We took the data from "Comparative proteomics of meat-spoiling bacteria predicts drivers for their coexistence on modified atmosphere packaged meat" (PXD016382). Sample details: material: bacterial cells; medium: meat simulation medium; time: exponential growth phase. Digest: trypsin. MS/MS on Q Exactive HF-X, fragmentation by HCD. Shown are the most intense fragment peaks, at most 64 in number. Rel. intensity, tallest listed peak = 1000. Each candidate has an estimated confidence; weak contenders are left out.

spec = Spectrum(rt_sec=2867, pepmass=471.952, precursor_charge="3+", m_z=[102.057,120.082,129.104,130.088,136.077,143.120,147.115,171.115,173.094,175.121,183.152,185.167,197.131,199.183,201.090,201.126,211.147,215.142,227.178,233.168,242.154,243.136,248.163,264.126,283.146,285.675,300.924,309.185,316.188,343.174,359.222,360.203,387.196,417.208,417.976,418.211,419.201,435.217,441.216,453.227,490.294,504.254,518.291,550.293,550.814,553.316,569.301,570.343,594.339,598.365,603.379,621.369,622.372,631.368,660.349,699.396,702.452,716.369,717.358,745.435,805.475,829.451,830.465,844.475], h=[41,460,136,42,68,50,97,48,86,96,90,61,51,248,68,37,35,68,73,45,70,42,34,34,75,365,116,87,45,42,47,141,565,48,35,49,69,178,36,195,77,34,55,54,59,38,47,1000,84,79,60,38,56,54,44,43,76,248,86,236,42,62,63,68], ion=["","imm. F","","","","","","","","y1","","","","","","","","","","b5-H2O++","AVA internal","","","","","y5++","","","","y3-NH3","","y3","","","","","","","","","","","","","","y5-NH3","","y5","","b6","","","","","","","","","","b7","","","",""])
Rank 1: LKAVADFVPLNAR (0.90)
Mods: none
Theoretical neutral mass: 1412.8140 Da
Intensity explained: 37%
Cleavages seen: 5 of 12